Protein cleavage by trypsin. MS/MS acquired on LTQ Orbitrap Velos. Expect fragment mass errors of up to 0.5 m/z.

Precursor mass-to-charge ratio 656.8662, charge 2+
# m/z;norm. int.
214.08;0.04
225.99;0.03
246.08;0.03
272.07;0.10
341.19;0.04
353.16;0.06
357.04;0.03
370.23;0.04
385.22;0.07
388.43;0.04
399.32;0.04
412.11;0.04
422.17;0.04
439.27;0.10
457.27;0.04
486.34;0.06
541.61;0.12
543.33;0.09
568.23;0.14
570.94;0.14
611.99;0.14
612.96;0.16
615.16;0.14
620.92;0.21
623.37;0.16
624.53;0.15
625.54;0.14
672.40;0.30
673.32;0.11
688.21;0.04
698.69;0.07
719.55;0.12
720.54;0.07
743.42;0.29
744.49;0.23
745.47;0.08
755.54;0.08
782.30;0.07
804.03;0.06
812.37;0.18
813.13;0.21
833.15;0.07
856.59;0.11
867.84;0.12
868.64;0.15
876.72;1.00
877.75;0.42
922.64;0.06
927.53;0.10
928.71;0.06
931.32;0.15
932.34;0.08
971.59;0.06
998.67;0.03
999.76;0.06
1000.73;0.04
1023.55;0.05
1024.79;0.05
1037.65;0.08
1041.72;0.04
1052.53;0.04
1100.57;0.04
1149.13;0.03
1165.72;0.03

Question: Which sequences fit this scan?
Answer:
#1 SLNAAIAGETLPR (confidence 99%)

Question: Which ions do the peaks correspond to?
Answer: 272.07 [y2+], 385.22 [y3+], 486.34 [y4+], 672.40 [y6+], 743.42 [y7+], 856.59 [y8+], 927.53 [y9+], 998.67 [y10+], 457.27 [b5+], 439.27 [b5-H2O+], 623.37 [b7-H2O+], 1023.55 [b11-H2O+], 673.32 [y6+ isotope], 928.71 [y9+ isotope]

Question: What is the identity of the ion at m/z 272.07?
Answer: The ion observed at m/z 272.07 is y2+. It represents the last 2 residues (PR), charge 1+.

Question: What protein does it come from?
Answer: Uncharacterized protein (D5086_018017, A0ACC4BNM6), residues 1299 to 1311.